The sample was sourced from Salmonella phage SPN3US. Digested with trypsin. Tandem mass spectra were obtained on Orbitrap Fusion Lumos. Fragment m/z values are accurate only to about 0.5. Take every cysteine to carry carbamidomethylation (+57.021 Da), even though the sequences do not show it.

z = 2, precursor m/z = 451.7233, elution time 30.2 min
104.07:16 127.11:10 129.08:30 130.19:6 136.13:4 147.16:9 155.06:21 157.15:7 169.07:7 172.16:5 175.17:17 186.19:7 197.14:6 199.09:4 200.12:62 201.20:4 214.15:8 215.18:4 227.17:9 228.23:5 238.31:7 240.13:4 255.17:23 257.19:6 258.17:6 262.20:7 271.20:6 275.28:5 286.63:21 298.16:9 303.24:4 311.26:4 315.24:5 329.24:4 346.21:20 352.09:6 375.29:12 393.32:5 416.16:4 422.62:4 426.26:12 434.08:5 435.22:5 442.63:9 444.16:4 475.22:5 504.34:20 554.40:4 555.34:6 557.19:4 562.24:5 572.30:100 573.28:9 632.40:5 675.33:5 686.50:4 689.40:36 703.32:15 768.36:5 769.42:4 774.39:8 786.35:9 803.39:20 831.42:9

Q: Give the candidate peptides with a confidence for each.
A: AGAMPEAQK 99%

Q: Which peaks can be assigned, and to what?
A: y1 at 147.16 | y2 at 275.28 | y3 at 346.21 | y4 at 475.22 | y5 at 572.30 | y5^2 at 286.63 | y6 at 703.32 | y7 at 774.39 | y8 at 831.42 | b2 at 129.08 | b3 at 200.12 | b6 at 557.19 | y2-H2O at 257.19 | y3-NH3 at 329.24 | y5-H2O at 554.40 | y5-NH3 at 555.34 | a3 at 172.16 | prec-H2O^2 at 442.63 | immonium M at 104.07 | y5 M+1 at 573.28

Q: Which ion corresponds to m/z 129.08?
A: m/z 129.08 is assigned as b2, that is, the first 2 residues (AG), charge 1+.

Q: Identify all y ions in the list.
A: y1, y2, y3, y4, y5, y6, y7 and y8.